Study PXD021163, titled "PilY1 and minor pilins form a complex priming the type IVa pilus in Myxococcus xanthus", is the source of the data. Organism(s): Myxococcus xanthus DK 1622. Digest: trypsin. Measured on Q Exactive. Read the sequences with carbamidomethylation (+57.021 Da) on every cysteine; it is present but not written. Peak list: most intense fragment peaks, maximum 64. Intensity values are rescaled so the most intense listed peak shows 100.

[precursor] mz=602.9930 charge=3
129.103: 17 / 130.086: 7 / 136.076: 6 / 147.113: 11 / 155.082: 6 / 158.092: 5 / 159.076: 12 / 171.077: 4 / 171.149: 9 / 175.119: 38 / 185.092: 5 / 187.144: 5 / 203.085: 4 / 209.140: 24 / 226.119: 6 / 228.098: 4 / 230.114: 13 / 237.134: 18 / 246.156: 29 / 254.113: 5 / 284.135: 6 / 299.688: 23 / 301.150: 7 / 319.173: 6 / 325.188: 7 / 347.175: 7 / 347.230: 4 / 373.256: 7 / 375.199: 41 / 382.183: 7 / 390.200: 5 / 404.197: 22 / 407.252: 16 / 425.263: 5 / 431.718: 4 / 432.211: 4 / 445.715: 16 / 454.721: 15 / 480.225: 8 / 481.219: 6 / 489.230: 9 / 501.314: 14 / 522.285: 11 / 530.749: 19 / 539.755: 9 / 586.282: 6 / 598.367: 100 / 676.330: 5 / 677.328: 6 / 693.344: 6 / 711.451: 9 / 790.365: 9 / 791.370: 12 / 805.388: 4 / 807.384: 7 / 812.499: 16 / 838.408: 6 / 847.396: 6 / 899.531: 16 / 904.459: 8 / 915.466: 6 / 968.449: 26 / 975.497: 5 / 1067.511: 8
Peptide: RLHN(+0.98)GNNTSTLPGAVVR, good, 95%
Precursor mass error: +4.2 ppm
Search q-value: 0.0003
Protein: Matrix-associated zinc metalloprotease FibA (fibA, Q1CZD2)
Protein positions: 241-257
Observed mass: 1805.957 Da
Residues the ladder does not order: R1-H3, N4-N6, G13-A14
Marked peaks:
* 175.119 = y1
* 373.256 = y3
* 501.314 = y5
* 598.367 = y6
* 299.688 = y6 2+
* 711.451 = y7
* 812.499 = y8
* 899.531 = y9
* 407.252 = b3
* 693.344 = b6
* 347.175 = b6 2+
* 807.384 = b7
* 404.197 = b7 2+
* 454.721 = b8 2+
* 158.092 = y1-NH3
* 790.365 = b7-NH3
* 445.715 = b8-H2O 2+
* 489.230 = b9-H2O 2+
* 539.755 = b10-H2O 2+
* 155.082 = int(PG)
* 226.119 = int(PGA)
* 325.188 = int(PGAV)